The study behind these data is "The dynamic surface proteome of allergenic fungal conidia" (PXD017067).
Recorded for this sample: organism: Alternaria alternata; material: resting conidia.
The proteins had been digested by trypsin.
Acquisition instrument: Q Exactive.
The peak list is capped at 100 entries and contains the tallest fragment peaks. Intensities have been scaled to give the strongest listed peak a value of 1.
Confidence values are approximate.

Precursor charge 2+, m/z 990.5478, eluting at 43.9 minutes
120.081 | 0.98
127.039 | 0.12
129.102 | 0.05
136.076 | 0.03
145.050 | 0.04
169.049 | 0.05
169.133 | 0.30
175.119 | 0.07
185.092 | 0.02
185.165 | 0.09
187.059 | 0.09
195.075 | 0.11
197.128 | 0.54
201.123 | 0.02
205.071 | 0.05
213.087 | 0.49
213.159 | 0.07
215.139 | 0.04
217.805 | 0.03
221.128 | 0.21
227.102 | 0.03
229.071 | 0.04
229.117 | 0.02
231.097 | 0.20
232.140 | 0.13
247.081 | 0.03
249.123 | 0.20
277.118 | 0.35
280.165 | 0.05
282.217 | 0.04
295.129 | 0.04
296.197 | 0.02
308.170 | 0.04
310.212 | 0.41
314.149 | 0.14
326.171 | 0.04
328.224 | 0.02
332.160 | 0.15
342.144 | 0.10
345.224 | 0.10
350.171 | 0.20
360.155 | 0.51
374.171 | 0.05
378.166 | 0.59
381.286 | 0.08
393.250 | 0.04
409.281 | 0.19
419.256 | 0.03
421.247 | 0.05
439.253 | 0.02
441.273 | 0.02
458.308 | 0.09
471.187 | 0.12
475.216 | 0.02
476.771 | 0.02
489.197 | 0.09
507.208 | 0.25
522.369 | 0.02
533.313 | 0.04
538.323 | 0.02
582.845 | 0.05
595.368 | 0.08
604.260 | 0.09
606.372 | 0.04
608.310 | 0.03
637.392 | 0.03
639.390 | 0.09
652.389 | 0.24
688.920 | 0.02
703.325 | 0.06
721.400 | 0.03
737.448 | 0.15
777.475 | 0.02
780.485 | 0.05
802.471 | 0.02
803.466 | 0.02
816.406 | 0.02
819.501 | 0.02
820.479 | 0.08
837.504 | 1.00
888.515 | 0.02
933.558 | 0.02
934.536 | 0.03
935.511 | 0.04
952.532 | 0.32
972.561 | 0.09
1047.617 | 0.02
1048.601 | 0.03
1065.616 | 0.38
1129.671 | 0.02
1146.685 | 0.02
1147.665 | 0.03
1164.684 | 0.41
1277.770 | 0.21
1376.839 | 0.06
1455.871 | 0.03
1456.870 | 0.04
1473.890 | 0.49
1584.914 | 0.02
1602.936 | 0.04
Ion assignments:
y1+ +R	175.119
y2+ +G	232.140
y3+ +L	345.224
y4+ +L	458.308
y5+ +H	595.368
y6+ +G	652.389
y7+ +K	780.485
y8+ +G	837.504
y9+ +D	952.532
y9++	476.771
y10+ +I	1065.616
y10++	533.313
y11+ +V	1164.684
y11++	582.845
y12+ +I	1277.770
y12++	639.390
y13+ +V	1376.839
y13++	688.920
y14+ +P	1473.890
y14++	737.448
y15+ +E	1602.936
b2+ +(+42.01)-ST	231.097
b3+ +F	378.166
b4+ +E	507.208
b5+ +P	604.260
b6+ +V	703.325
b7+ +I	816.406
y8-NH3+	820.479
y9-NH3+	935.511
y11-NH3+	1147.665
y14-H2O+	1455.871
y14-NH3+	1456.870
y15-H2O+	1584.914
b2-H2O+	213.087
b3-H2O+	360.155
b4-H2O+	489.197
a3+	350.171
internal PV-CO	169.133
internal VI-CO	185.165
internal PV	197.128
internal ID-CO	201.123
internal VI	213.159
internal TF-CO	221.128
internal EP	227.102
internal ID	229.117
internal TF	249.123
internal FE	277.118
internal GHL	308.170
internal PVI	310.212
internal EPV	326.171
internal FEP	374.171
internal PVIV	409.281
internal EPVI	439.253
internal IVID	441.273
internal TFEP	475.216
internal PVIVI	522.369
internal PVIVID	637.392
Imm-F	120.081
Suggested sequence: (+42.01)-STFEPVIVIDGKGHLLGR [99%]
PTMs: acetylation on the N-terminus
Intensity explained: 84%
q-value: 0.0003
From protein: 60S ribosomal protein (AA0117_g7204, A0A177DWA3)
Location: 2-19
Precursor neutral mass: 1979.081 Da